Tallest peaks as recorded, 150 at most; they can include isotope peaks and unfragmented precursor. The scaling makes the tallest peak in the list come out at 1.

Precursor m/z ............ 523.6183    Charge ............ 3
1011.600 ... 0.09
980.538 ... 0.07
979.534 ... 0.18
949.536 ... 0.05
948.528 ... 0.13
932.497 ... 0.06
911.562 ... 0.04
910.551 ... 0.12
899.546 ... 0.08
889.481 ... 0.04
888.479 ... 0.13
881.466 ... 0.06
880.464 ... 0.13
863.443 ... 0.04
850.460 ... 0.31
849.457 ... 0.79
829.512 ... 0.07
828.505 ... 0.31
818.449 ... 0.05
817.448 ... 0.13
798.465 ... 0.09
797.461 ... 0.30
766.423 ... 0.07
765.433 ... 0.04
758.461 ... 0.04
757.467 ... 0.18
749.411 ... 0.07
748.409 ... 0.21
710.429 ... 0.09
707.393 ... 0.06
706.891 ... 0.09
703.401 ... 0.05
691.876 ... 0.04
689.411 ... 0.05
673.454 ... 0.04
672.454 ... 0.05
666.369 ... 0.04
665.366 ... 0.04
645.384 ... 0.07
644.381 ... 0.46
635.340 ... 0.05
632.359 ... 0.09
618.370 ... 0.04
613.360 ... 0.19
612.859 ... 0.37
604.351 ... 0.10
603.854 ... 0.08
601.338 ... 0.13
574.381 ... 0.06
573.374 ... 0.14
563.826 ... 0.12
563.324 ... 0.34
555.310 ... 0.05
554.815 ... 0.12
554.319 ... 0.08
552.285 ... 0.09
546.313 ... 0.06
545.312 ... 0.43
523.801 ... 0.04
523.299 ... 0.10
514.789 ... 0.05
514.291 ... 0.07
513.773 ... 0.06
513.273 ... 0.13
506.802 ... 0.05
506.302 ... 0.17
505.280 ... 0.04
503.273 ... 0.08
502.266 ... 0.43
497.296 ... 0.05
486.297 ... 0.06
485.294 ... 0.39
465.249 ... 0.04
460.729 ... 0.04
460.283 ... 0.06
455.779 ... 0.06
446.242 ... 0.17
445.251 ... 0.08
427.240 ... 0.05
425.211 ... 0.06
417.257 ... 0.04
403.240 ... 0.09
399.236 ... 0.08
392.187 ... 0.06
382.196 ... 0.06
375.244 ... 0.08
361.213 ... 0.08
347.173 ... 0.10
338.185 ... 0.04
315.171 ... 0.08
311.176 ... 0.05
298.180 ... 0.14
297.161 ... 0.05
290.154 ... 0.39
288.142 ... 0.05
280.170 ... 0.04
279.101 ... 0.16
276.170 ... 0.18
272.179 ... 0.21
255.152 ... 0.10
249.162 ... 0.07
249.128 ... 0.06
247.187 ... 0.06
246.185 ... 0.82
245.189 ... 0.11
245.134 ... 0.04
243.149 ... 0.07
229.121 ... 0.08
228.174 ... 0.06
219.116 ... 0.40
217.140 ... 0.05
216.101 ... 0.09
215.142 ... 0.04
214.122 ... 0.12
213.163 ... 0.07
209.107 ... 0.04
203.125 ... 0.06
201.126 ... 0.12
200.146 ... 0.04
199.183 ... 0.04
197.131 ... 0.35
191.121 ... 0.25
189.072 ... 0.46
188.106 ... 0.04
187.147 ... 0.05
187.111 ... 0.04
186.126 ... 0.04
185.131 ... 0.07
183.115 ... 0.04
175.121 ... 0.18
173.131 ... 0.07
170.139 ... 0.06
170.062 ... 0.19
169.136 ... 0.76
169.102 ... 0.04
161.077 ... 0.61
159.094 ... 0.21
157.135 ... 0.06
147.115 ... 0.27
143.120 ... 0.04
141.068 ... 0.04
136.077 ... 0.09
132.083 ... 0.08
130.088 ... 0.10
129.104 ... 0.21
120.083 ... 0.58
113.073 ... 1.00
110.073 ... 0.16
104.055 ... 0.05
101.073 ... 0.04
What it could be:
1. WIMLHANAFPVNR (probable, 90%)
Calculated mass: 1567.8082 Da
Explained intensity: 14%
Backbone bonds with an ion: 9 of 12
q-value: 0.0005
Protein's organism: Carnobacterium divergens
Order not shown by the fragments: M3-L4, P10-N12
Interpreted peaks: 104.055 is immonium M | 110.073 is immonium H | 120.083 is immonium F | 159.094 is immonium W | 175.121 is y1 | 243.149 is y4++ | 272.179 is a2 | 425.211 is b7-NH3++ | 460.729 is b8-NH3++ | 485.294 is y4 | 486.297 is y4 M+1 | 513.273 is y9++ | 513.773 is y9++ M+1 | 632.359 is y5 | 635.340 is y11++ | 691.876 is y12++ | 703.401 is y6 | 817.448 is y7 | 818.449 is y7 M+1 | 888.479 is y8 | 889.481 is y8 M+1
Apparently also in the isolation window: FAALVVVGDR (2+), giving 219.116 is b2 | 290.154 is b3 | 347.173 is y3 | 403.240 is b4 | 446.242 is y4 | 545.312 is y5 | 644.381 is y6 | 757.467 is b8 | 828.505 is y8 | 899.546 is y9

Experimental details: Conditions of this sample: material: bacterial cells; medium: meat simulation medium; time: exponential growth phase. The enzyme used for digestion was trypsin. These are HCD spectra acquired on Q Exactive HF-X.